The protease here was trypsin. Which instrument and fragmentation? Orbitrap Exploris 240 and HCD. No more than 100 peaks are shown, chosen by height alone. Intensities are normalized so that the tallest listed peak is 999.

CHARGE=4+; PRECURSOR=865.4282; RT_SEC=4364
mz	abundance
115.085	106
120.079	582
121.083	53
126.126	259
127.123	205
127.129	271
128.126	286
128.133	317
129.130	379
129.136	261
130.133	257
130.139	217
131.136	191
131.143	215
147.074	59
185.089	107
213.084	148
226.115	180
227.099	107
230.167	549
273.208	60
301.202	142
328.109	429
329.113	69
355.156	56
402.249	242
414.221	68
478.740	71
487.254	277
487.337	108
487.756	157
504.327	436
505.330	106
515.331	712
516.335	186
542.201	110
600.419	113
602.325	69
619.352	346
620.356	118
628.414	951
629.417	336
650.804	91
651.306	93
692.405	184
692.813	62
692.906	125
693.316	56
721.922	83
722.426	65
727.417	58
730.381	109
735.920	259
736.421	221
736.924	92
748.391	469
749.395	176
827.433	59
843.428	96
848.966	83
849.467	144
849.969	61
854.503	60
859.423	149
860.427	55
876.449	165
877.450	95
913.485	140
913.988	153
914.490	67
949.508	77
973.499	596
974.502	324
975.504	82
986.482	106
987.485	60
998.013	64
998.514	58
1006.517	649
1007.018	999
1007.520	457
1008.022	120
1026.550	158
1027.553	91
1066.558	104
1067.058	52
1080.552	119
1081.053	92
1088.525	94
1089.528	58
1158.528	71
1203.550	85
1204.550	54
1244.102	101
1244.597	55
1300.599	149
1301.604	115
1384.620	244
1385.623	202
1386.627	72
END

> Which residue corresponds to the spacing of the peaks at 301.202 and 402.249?
Gap: 101.047 | Match: threonine (T) | Residue mass: 101.048

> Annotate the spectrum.
* 147.074 = y1
* 504.327 = y2
* 619.352 = y3
* 748.391 = y4
* 876.449 = y5
* 973.499 = y6
* 487.254 = y6++
* 1088.525 = y7
* 1203.550 = y8
* 1300.599 = y9
* 650.804 = y9++
* 301.202 = b1
* 402.249 = b2
* 515.331 = b3
* 628.414 = b4
* 854.503 = b6
* 1026.550 = b8
* 692.405 = b9++
* 735.920 = b10++
* 848.966 = b12++
* 913.485 = b13++
* 1006.517 = b15++
* 602.325 = y3-NH3
* 730.381 = y4-H2O
* 859.423 = y5-NH3
* 478.740 = y6-NH3++
* 273.208 = a1
* 487.337 = a3
* 600.419 = a4
* 185.089 = int. SP
* 213.084 = int. PD
* 226.115 = int. PQ
* 227.099 = int. PE
* 328.109 = int. PDD
* 355.156 = int. PQE
* 542.201 = int. PEEAD
* 827.433 = int. PQEDK(+229.16)
* 843.428 = int. PEGDK(+229.16)S
* 120.079 = immonium F
* 230.167 = intact tag
* 126.126 = reporter ion
* 127.123 = reporter ion
* 127.129 = reporter ion
* 128.126 = reporter ion
* 128.133 = reporter ion
* 129.130 = reporter ion
* 129.136 = reporter ion
* 130.133 = reporter ion
* 130.139 = reporter ion
* 131.136 = reporter ion
* 131.143 = reporter ion
* 121.083 = immonium F M+1
* 329.113 = int. PDD M+1
* 487.756 = y6++ M+1
* 505.330 = y2 M+1
* 516.335 = b3 M+1
* 620.356 = y3 M+1
* 629.417 = b4 M+1
* 651.306 = y9++ M+1
* 692.906 = b9++ M+1
* 736.421 = b10++ M+1
* 736.924 = b10++ M+2
* 749.395 = y4 M+1
* 849.467 = b12++ M+1
* 849.969 = b12++ M+2
* 860.427 = y5-NH3 M+1
* 877.450 = y5 M+1
* 913.988 = b13++ M+1
* 914.490 = b13++ M+2
* 974.502 = y6 M+1
* 975.504 = y6 M+2
* 1007.018 = b15++ M+1
* 1007.520 = b15++ M+2
* 1008.022 = b15++ M+3
* 1027.553 = b8 M+1
* 1089.528 = y7 M+1
* 1204.550 = y8 M+1
* 1301.604 = y9 M+1

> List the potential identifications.
(+229.16)-ATLLPEGDK(+229.16)SPEEADFPDDPQEDK(+229.16)Q
Estimated probability: 0.99